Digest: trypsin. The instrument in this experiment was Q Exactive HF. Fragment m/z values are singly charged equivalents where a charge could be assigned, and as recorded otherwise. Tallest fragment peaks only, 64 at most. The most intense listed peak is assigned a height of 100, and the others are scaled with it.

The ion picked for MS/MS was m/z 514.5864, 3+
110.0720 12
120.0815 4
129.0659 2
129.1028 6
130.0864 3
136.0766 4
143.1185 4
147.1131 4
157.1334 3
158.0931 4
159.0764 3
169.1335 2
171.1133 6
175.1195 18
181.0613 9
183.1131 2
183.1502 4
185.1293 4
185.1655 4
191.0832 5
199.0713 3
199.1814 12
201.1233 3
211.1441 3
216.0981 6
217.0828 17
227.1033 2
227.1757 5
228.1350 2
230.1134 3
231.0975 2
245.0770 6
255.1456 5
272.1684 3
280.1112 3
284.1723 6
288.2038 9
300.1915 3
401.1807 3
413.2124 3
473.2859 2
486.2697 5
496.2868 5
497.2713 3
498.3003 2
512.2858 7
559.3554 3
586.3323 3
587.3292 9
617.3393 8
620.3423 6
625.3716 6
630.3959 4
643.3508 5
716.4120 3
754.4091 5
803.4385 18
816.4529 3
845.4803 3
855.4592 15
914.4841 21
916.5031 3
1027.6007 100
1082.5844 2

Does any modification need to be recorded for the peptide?
No reportable modification.

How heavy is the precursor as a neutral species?
1540.737 Da, from (m/z − 1.00728) × 3.

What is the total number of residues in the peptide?
14 amino acid residues.

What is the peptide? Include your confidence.
1) DENTGAVTEIVEHK [near certain, 99%]

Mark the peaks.
- 110.0720: imm H
- 129.1028: y1-18
- 130.0864: y1-17
- 147.1131: y1
- 217.0828: a2
- 245.0770: b2
- 284.1723: y2
- 413.2124: y3
- 512.2858: y4
- 625.3716: y5
- 754.4091: y6
- 855.4592: y7
- 1082.5844: y10

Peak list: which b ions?
b2.

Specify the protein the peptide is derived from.
Bifunctional protein GlmU (glmU, A0ABY3ZA39), residues 155 to 168.

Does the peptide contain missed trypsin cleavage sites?
No site was missed.